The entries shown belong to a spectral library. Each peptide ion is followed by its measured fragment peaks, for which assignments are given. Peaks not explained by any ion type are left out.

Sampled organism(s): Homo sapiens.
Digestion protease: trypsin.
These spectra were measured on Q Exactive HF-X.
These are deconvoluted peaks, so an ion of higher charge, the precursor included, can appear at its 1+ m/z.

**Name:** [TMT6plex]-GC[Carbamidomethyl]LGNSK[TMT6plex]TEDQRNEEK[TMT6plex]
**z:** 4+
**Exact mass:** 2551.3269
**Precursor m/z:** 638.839
m/z, Intensity, annotation
101.071, 2, imm Q
230.170, 10, tag ion
376.275, 4, y1
447.222, 2, b2
505.318, 4, y2
617.326, 2, b4
634.363, 2, y3
748.407, 3, y4
1014.545, 9, y6-H2O
1032.564, 62, y6
1147.591, 2, y7
1175.662, 3, b7
1405.752, 5, b9
1502.758, 2, b10-H2O
1520.779, 51, b10
1648.837, 1, b11
1804.940, 2, b12
2048.020, 2, b14
2552.333, 100, precursor
$$$$
P(correct): 99%

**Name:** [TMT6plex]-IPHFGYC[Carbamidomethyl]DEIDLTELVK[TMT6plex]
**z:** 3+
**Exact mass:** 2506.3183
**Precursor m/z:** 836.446
m/z, Intensity, annotation
110.071, 19, imm H
120.081, 17, imm F
136.076, 30, imm Y
230.170, 65, tag ion
231.098, 9, int(TE)
235.119, 11, int(PH)
276.065, 8, int(C[Carbamidomethyl]D)
315.260, 13, a1
343.254, 50, b1
376.276, 83, y1
405.107, 10, int(C[Carbamidomethyl]DE)
475.344, 60, y2
549.372, 7, a3
577.366, 68, b3
588.429, 41, y3
696.441, 7, a4
717.472, 30, y4
724.436, 20, b4
781.456, 53, b5
818.519, 35, y5
916.525, 30, a6
931.603, 9, y6
944.519, 23, b6
1046.632, 22, y7
1076.555, 12, a7
1104.551, 12, b7
1219.578, 100, b8
1320.625, 28, a9
1348.621, 84, b9
1461.708, 11, b10
1576.731, 72, b11
$$$$
P(correct): 99%

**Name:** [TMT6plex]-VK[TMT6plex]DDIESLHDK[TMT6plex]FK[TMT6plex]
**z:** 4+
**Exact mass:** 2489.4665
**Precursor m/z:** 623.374
m/z, Intensity, annotation
110.071, 29, imm H
230.170, 18, tag ion
376.275, 8, y1
801.523, 10, b3
880.602, 16, y3
916.550, 26, b4
995.630, 5, y4
1132.687, 8, y5
1158.676, 7, b6
1332.807, 7, y7
1358.792, 5, b8
1574.932, 8, y9
1610.881, 6, b10
2490.476, 100, precursor
$$$$
P(correct): 99%

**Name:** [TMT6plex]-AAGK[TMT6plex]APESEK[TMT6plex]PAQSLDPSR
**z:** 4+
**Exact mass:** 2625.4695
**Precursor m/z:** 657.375
m/z, Intensity, annotation
175.119, 25, y1
230.170, 96, tag ion
245.125, 5, y2-NH3
273.212, 8, a1
301.207, 20, b1
341.193, 7, y3-H2O
342.177, 10, y3-NH3
359.204, 100, y3
372.244, 7, b2
786.524, 6, b4
857.562, 10, b5
970.496, 9, y9
1656.986, 8, b10
1825.083, 4, b12
1953.139, 4, b13
2040.172, 5, b14
2268.280, 14, b16
$$$$
P(correct): 99%

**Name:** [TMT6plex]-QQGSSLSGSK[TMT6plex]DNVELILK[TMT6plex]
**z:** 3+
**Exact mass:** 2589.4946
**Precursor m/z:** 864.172
m/z, Intensity, annotation
230.170, 100, tag ion
330.234, 14, a1
358.228, 34, b1
376.275, 57, y1
486.286, 16, b2
489.359, 37, y2
602.443, 16, y3
630.335, 20, b4
709.902, 8, b10++
715.530, 17, y4
844.571, 24, y5
1053.113, 11, y16++
1057.683, 17, y7
1533.827, 56, b11
1647.867, 26, b12
1746.940, 19, b13
1761.056, 7, y12
1875.978, 65, b14
1989.064, 50, b15
2102.148, 27, b16
2215.244, 27, b17
2233.274, 22, y17
$$$$
P(correct): 99%